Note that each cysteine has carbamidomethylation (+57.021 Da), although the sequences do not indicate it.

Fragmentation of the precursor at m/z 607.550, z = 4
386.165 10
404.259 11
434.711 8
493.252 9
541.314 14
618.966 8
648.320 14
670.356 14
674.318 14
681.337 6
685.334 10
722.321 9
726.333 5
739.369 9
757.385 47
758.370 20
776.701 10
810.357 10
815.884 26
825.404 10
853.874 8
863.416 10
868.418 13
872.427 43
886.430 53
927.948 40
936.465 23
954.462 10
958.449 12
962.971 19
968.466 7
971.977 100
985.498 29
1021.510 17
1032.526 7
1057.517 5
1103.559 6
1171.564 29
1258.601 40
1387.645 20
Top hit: VDGNVAQLDKESGEVESEHSGLK
Estimated confidence: very high, 99%
Not ruled out: -
Modified residues: none
Theoretical neutral mass: 2426.1561 Da
Backbone bonds with an ion: 15 of 22
Precursor neutral mass: 2426.171 Da
Residues the ladder does not order: D2-N4, G13-E14, H19-K23
Labelled peaks: 541.31: y(5), 670.36: y(6), 757.39: y(7), 886.43: y(8), 985.50: y(9), 493.25: y(9)++, 1171.56: y(11), 1258.60: y(12), 1387.65: y(13), 758.37: y(14)++, 815.88: y(15)++, 872.43: y(16)++, 936.47: y(17)++, 971.98: y(18)++, 648.32: y(18)+++, 1021.51: y(19)++, 681.34: y(19)+++, 776.70: y(22)+++, 386.17: b(4), 739.37: y(7)-H2O, 868.42: y(8)-H2O, 434.71: y(8)-H2O++, 968.47: y(9)-NH3, 863.42: y(16)-H2O++, 927.95: y(17)-NH3++, 962.97: y(18)-H2O++

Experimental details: Species sampled: Arabidopsis thaliana. Sample conditions: strain: Col-0; time: 2.5 weeks growth; medium: soil, 16 hour photoperiod. Enzyme: trypsin. Note that the instrument was Q Exactive.